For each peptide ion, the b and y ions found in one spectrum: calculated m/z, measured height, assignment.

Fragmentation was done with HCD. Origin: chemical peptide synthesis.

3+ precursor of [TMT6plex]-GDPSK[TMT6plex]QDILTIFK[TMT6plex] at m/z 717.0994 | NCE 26
376.276	100	y1
402.219	599	b2
472.284	30	b5++
523.344	220	y2
536.314	40	b6++
593.827	799	b7++
636.428	80	y3
650.369	210	b8++
706.911	360	b9++
737.476	190	y4
757.435	230	b10++
813.977	250	b11++
850.560	100	y5
874.540	999	y11++
887.511	90	b12++
963.644	250	y6

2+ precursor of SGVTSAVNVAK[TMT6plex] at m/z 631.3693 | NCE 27
244.129	70	b3
345.177	140	b4
376.276	320	y1
432.209	30	b5
447.313	999	y2
503.246	260	b6
509.808	110	y8++
546.381	300	y3
602.314	200	b7
660.424	959	y4
716.357	90	b8
759.493	490	y5
815.426	200	b9
830.530	190	y6
886.463	50	b10
917.562	210	y7
1018.609	90	y8

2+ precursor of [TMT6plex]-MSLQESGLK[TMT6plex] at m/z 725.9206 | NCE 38
361.211	639	b1
376.276	999	y1
448.243	839	b2
489.360	120	y2
546.381	400	y3
561.327	360	b3
633.413	639	y4
689.385	559	b4
762.456	440	y5
818.428	480	b5
890.514	280	y6
905.460	200	b6
962.481	320	b7
1003.599	120	y7
1075.566	200	b8
1090.631	360	y8

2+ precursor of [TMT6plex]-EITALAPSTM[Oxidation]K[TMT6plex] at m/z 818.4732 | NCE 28
359.213	400	b1
376.276	130	y1
472.297	380	b2
523.311	40	y2
573.345	280	b3
624.359	30	y3
644.382	430	b4
711.391	20	y4
757.466	609	b5
808.444	719	y5
828.503	999	b6
879.481	280	y6
992.565	120	y7
1063.602	70	y8
1113.635	10	b9
1164.650	90	y9
1277.734	50	y10

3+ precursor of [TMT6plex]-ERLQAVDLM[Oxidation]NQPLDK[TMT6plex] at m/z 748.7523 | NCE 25
351.223	150	y4++
376.276	275	y1
463.785	50	b6++
491.303	100	y2
521.298	599	b7++
577.840	75	b8++
604.387	75	y3
628.398	150	b3
651.358	150	b9++
701.440	974	y4
708.379	125	b10++
709.382	75	y10++
772.409	999	b11++
829.498	50	y5
877.477	50	b13++
934.991	200	b14++
943.541	100	y6
1041.589	50	b7
1154.673	25	b8
1203.661	150	y8
1301.708	50	b9
1543.810	50	b11

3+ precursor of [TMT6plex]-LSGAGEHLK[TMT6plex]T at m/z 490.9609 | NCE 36
120.066	40	y1
295.707	30	y3++
343.254	60	b1
364.237	310	y4++
430.286	40	b2
441.238	849	b7++
477.323	869	y2
487.308	130	b3
492.787	20	y7++
497.780	120	b8++
521.298	30	y8++
558.345	140	b4
564.814	40	y9++
590.407	599	y3
615.366	280	b5
727.466	100	y4
744.409	999	b6
881.468	70	b7
913.530	20	y6

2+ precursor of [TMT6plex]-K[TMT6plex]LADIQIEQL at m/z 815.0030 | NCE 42
132.102	65	y1
260.160	43	y2
500.334	413	b5++
564.363	999	b6++
587.428	196	b1
620.905	87	b7++
685.426	65	b8++
700.512	65	b2
771.549	43	b3
886.576	456	b4
999.660	130	b5
1127.719	130	b6

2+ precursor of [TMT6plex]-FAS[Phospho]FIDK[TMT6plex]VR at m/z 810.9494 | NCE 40
175.119	490	y1
274.187	90	y2
377.239	709	b1
430.282	40	y5++
448.276	470	b2
503.816	50	y6++
631.445	999	y3
746.472	130	y4
859.556	90	y5
1006.625	140	y6

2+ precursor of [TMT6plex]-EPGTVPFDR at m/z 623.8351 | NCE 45
175.119	999	y1
290.146	60	y2
359.213	529	b1
437.214	20	y3
456.266	30	b2
513.287	80	b3
534.267	230	y4
614.335	250	b4
633.336	30	y5
713.403	70	b5
791.405	30	y7
888.457	170	y8

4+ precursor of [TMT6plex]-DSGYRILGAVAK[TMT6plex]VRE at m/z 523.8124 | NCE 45
148.060	120	y1
304.162	60	y2
345.197	599	b1
403.230	100	y3
404.711	589	b5++
416.266	110	y5++
432.229	220	b2
461.253	160	b6++
465.800	230	y6++
489.251	999	b3
501.319	140	y7++
517.795	50	b7++
529.830	789	y8++
546.306	390	b8++
554.340	90	y13+++
564.007	559	b12+++
581.825	629	b9++
583.351	539	y14+++
586.372	699	y9++
597.029	190	b13+++
631.359	350	b10++
642.914	270	y10++
652.314	420	b4
666.877	140	b11++
831.525	100	y5
1058.652	80	y8

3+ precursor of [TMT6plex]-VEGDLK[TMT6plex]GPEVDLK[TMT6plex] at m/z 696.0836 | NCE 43
329.239	430	b1
376.276	599	y1
458.281	320	b2
489.360	919	y2
515.303	100	b3
550.839	150	b6++
579.350	90	b7++
604.387	220	y3
627.877	20	b8++
630.330	999	b4
672.419	60	y8++
692.398	130	b9++
703.455	140	y4
728.961	100	y9++
743.414	170	b5
799.445	200	b11++
814.985	20	y11++
832.498	40	y5
879.506	50	y12++
929.551	130	y6
986.572	260	y7

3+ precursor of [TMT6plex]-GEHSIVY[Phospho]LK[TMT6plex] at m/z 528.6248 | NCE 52
277.150	460	b3++
287.192	160	b1
320.666	210	b4++
376.276	290	y1
416.234	999	b2
489.360	120	y2
553.293	160	b3
640.325	70	b4
732.389	40	y3